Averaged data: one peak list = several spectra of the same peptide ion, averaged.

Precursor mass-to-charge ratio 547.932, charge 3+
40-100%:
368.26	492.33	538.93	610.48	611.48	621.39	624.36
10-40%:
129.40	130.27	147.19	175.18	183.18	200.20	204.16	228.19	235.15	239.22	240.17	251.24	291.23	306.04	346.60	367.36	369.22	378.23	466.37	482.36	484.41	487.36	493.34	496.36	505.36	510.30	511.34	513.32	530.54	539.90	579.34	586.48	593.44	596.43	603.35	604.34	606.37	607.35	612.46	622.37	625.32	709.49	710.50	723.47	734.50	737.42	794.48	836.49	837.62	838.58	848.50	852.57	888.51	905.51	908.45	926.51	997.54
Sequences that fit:
  LHSDGNLGNLENSSGK: almost certain
Mods: none
Formula: C66H108N22O27
Calculated mass: 1640.7754 Da
Matched intensity: 44%
Bonds covered: 12 of 15
Residues the ladder does not order: L1-H2, S3-G5
Peaks accounted for: 147.19 y1, 204.16 y2, 291.23 y3, 378.23 y4, 492.33 y5, 621.39 y6, 734.50 y7, 848.50 y8, 905.51 y9, 251.24 b2, 510.30 b5, 624.36 b6, 737.42 b7, 794.48 b8, 908.45 b9, 511.34 b10^2, 603.35 y6-18, 888.51 y9-17, 606.37 b6-18, 607.35 b6-17, 482.36 a5, 493.34 y5+i, 622.37 y6+i, 625.32 b6+i

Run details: Organism: Zea mays. Fragmentation = HCD. Expect fragment mass errors of up to 0.5 m/z.